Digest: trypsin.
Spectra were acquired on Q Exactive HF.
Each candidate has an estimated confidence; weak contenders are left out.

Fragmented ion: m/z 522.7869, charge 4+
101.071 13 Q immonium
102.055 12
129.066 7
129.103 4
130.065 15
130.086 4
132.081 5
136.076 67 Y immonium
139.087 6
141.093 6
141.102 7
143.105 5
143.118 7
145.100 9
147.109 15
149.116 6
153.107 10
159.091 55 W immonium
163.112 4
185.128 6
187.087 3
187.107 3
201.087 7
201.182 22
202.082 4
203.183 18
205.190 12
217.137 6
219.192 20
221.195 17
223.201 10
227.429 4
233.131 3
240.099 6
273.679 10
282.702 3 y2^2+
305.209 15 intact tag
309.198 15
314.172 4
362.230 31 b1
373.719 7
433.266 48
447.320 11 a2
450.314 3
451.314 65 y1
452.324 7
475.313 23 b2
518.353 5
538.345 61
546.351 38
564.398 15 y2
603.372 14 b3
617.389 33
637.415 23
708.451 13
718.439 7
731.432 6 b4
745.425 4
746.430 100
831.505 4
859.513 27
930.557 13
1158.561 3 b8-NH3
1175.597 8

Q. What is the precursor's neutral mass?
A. Neutral mass: 2087.118 Da; formula: (m/z − 1.00728) × 4.

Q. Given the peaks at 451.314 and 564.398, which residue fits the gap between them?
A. gap=113.084; residue=leucine or isoleucine (L/I); residue mass=113.084

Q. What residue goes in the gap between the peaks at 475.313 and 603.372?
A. The spacing of 128.059 matches glutamine (Q), whose residue mass is 128.059.

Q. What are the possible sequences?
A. (itraq8)-GLQQQNSDWYLK(itraq8)
Confidence in the match: 99%
Competing matches: -
Probably co-isolated: (itraq8)-QLAELAVSK(itraq8) (3+, m/z 522.99): y2 538.345, b2 546.351, b3 617.389, y3 637.415, y4 708.451, b4 746.430, b5 859.513